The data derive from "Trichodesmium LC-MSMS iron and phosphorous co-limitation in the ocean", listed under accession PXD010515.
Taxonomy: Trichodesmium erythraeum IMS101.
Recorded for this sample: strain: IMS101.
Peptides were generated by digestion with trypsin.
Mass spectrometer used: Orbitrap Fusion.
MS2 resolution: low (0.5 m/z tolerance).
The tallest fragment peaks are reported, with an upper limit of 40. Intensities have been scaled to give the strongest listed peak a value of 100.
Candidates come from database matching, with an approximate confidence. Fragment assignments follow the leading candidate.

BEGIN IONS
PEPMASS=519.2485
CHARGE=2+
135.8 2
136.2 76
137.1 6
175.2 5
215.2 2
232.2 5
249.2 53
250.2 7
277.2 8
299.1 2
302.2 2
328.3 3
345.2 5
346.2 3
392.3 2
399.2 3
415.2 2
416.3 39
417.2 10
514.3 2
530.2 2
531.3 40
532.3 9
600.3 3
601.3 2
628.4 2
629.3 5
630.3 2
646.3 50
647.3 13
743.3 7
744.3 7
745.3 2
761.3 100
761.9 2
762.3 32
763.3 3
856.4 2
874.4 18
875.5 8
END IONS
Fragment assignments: 646.3 = y5 | 761.3 = y6 +D | 277.2 = b2 +IY | 392.3 = b3 +D | 628.4 = y5-H2O | 629.3 = y5-NH3 | 743.3 = y6-H2O | 744.3 = y6-NH3 | 874.4 = b7-NH3 | 249.2 = a2 | 136.2 = immonium Y | 630.3 = y5-NH3 M+1 | 647.3 = y5 M+1 | 875.5 = b7-NH3 M+1
Proposed peptide: IYDENQQK
Estimated probability: 0.85
Modifications: none | Precursor error: -0.1 ppm | Share of listed intensity explained: 64% | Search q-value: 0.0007 | From protein: Uncharacterized protein (Tery_3277, Q10ZD5) | Location: 459-466 | Order not fixed by the main ion series: I1-Y2, E4-K8